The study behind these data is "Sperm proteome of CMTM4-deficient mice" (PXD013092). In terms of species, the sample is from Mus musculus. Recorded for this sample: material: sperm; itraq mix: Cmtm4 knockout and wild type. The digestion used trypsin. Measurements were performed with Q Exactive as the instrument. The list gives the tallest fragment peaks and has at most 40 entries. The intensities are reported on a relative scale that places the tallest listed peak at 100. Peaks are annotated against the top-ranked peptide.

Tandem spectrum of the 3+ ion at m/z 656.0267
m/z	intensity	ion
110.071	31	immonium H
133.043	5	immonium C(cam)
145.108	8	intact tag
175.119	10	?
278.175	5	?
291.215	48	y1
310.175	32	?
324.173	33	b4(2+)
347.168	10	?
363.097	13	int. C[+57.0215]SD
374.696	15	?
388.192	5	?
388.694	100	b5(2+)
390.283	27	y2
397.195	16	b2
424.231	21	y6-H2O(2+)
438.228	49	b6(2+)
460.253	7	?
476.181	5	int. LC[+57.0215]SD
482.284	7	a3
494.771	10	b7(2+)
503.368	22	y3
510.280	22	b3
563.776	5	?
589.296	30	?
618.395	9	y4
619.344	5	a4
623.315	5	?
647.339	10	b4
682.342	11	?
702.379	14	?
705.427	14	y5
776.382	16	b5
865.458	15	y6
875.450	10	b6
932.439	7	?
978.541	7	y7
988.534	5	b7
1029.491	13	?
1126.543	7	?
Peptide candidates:
- [+144.1021]-DHLHEVLLC[+57.0215]SDLVK[+144.1021]	firm
Modifications: an iTRAQ 4-plex tag on the N-terminus, carbamidomethylation on C9 and an iTRAQ 4-plex tag on K14; Elemental formula: C81[13C]6H144N22[15N]2O25S; Monoisotopic mass: 1965.0597 Da; Error: -0.7 ppm; Intensity explained: 74%; Bonds covered: 12 of 13; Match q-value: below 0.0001; Taxon: Mus musculus; Order taken from the database: D1-H2